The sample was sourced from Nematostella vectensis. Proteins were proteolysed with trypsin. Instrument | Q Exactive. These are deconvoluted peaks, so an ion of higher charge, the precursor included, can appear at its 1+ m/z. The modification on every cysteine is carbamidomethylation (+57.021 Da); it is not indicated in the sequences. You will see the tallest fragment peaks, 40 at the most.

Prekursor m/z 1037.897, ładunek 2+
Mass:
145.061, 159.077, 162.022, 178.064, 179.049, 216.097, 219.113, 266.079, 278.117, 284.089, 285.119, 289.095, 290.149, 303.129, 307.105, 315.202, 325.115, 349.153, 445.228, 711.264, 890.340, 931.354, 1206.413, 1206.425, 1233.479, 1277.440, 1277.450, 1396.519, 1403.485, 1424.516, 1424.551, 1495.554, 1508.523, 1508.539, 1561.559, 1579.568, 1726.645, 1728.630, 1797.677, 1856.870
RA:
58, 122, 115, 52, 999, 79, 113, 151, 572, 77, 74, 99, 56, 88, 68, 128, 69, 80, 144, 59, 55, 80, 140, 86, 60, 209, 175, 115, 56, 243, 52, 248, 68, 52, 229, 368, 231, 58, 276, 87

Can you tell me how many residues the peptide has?
19 residues.

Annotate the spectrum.
GS internal at 145.061, b2 at 159.077, y1 at 179.049, b3 at 216.097, AF internal at 219.113, y2 at 278.117, b4-H2O at 285.119, AFA internal at 290.149, b4 at 303.129, y3 at 349.153, b17-H2O 2+ at 890.340, b12 at 1233.479, b14 at 1508.539, b15-H2O at 1561.559, b15 at 1579.568, b16 at 1726.645, b17 at 1797.677

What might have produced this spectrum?
SAGSPCANMHGYCDAFAVC
Est. probability: 0.99

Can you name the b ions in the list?
b2, b3, b4, b12, b14, b15, b16 and b17.

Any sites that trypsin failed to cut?
It has none.

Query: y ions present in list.
y1, y2 and y3.

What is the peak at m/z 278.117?
The signal at m/z 278.117 is annotated y2: the last 2 residues (VC), charge 1+.